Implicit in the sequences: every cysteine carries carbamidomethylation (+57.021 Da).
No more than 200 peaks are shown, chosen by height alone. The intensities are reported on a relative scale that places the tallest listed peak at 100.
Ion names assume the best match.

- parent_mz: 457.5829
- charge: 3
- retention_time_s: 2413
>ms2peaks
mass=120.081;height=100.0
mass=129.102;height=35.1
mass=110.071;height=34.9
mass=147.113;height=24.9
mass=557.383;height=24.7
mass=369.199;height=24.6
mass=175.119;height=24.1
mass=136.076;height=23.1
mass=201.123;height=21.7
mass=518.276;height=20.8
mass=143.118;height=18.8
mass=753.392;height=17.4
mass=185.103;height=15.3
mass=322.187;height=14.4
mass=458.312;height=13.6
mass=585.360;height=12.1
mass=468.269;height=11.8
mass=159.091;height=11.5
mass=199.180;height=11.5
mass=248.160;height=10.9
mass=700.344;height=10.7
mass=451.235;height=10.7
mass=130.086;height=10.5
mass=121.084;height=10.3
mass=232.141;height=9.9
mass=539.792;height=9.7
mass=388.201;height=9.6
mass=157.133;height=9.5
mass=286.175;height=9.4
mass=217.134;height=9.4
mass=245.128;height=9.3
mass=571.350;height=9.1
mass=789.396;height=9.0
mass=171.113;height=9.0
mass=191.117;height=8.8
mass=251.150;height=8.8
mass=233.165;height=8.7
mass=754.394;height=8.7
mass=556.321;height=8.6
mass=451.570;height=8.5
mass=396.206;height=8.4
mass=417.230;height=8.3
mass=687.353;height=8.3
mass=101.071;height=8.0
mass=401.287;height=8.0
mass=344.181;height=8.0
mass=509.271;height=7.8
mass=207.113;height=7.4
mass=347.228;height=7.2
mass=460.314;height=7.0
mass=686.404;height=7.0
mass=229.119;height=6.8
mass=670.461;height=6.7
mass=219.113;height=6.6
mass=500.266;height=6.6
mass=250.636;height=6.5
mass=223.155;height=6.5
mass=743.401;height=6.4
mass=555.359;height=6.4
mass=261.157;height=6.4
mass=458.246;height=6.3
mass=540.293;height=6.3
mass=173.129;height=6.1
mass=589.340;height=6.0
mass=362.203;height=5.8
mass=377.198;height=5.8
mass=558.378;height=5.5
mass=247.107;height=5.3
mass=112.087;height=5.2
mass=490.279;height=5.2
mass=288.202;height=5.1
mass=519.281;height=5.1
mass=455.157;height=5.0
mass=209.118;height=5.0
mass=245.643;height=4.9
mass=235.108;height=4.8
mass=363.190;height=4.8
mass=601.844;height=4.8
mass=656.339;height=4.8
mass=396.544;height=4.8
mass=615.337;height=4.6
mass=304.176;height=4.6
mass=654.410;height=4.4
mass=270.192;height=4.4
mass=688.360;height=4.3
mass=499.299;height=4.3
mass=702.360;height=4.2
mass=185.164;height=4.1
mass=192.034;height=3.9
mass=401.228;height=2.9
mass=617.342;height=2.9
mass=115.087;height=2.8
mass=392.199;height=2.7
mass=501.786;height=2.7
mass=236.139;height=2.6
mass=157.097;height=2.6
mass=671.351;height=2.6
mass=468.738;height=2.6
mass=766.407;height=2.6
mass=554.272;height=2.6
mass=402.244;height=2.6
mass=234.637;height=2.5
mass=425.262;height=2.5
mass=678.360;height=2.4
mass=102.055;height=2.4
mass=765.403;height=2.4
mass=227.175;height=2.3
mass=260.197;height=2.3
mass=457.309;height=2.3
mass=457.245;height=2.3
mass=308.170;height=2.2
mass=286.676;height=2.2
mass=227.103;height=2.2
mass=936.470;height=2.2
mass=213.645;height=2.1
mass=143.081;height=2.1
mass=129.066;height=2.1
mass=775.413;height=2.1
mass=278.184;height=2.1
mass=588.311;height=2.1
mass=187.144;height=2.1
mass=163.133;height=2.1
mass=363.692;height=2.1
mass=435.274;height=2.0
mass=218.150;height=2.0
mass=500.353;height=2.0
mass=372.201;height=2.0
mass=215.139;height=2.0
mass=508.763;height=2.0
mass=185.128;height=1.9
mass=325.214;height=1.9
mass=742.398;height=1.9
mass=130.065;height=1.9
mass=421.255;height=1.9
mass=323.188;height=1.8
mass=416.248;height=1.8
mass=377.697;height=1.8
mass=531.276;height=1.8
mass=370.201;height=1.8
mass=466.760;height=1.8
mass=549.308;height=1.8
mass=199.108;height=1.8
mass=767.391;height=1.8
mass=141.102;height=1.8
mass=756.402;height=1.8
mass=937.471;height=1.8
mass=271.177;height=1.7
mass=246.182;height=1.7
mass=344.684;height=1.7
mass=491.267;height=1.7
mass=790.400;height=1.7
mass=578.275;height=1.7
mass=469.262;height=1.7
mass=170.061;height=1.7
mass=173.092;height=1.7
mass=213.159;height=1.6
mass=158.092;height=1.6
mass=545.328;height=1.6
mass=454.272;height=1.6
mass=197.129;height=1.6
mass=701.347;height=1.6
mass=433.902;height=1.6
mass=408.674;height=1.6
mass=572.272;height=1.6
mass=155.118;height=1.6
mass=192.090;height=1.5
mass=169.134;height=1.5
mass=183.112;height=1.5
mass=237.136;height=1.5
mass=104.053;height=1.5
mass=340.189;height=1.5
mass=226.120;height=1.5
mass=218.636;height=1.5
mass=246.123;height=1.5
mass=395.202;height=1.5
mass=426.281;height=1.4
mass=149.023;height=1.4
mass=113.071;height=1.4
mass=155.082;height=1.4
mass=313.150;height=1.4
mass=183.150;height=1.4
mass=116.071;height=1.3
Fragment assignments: 110.071 H immonium; 112.087 R-NH3 immonium; 120.081 F immonium; 121.084 F immonium isotope; 157.133 a2; 158.092 y1-NH3; 175.119 y1; 185.103 y3(2+); 185.128 b2; 232.141 y2; 234.637 y4(2+); 304.176 b3-H2O; 308.170 y5(2+); 322.187 b3; 323.188 b3 isotope; 369.199 y3; 370.201 y3 isotope; 395.202 y7(2+); 396.206 y10(3+); 396.544 y10(3+) isotope; 433.902 y11(3+); 435.274 b4; 451.235 y4-NH3; 468.269 y4; 468.738 y8(2+); 615.337 y5; 756.402 b7; 789.396 y7; 790.400 y7 isotope; 936.470 y8; 937.471 y8 isotope
Top hit: ALHLFSSFVHGR
Confidence in the match: 99%
PTMs: none; Chemical formula: C64H95N19O15; Error: +1.0 ppm; Explained intensity: 29%; Precursor neutral mass: 1369.727 Da
Likely co-fragmented peptide: RIM(+15.99)TVPFFTNK/3 at m/z 457.25, with 147.113 y1; 261.157 y2; 270.192 b2; 362.203 y3; 417.230 b3; 509.271 y4; 518.276 b4; 617.342 b5; 656.339 y5; 753.392 y6

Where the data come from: The proteins had been digested by trypsin. Data acquired on Q Exactive HF.